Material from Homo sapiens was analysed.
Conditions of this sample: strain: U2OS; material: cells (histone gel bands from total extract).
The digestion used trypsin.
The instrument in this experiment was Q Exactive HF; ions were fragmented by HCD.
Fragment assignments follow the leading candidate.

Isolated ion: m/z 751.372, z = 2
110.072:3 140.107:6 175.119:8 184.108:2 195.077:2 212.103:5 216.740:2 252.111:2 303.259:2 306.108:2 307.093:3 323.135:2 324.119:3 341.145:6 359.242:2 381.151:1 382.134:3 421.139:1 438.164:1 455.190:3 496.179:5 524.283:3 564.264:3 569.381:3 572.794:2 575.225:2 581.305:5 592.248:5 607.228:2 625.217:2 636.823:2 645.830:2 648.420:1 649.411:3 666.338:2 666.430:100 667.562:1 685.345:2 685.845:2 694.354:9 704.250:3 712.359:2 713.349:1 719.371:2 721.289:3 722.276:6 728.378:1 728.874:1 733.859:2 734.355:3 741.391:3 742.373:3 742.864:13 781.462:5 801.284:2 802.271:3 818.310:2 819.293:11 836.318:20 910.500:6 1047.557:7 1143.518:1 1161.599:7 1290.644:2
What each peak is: y1 at 175.119 | y2 at 359.242 | y4 at 569.381 | y5 at 666.430 | y6 at 781.462 | y7 at 910.500 | y8 at 1047.557 | y8²⁺ at 524.283 | y9 at 1161.599 | y9²⁺ at 581.305 | y10 at 1290.644 | y10²⁺ at 645.830 | y11²⁺ at 694.354 | b2 at 212.103 | b3 at 341.145 | b4 at 455.190 | b5 at 592.248 | b6 at 721.289 | b7 at 836.318 | b10 at 1143.518 | y5-NH3 at 649.411 | y9-NH3²⁺ at 572.794 | y10-H2O²⁺ at 636.823 | y11-H2O²⁺ at 685.345 | y11-NH3²⁺ at 685.845 | b2-NH3 at 195.077 | b3-H2O at 323.135 | b3-NH3 at 324.119 | b4-NH3 at 438.164 | b5-NH3 at 575.225 | b7-H2O at 818.310 | b7-NH3 at 819.293 | a2 at 184.108 | precursor-H2O²⁺ at 742.373 | precursor-NH3²⁺ at 742.864 | internal NH at 252.111 | internal ENH at 381.151 | internal HED at 382.134 | internal NHED at 496.179 | internal PENHED at 722.276 | imm H at 110.072
Putative peptide: NPENHEDPPLK(prop)R (90%)
Mods: propionylation on K11
Chemical formula: C64H100N20O22
Matched intensity: 85%
Protein: tRNA (guanine(37)-N(1))-methyltransferase (TRMT5, Q32P41)
Location: 480-491
Organism: Homo sapiens
Observed mass: 1500.729 Da
Order not shown by the fragments: P9-L10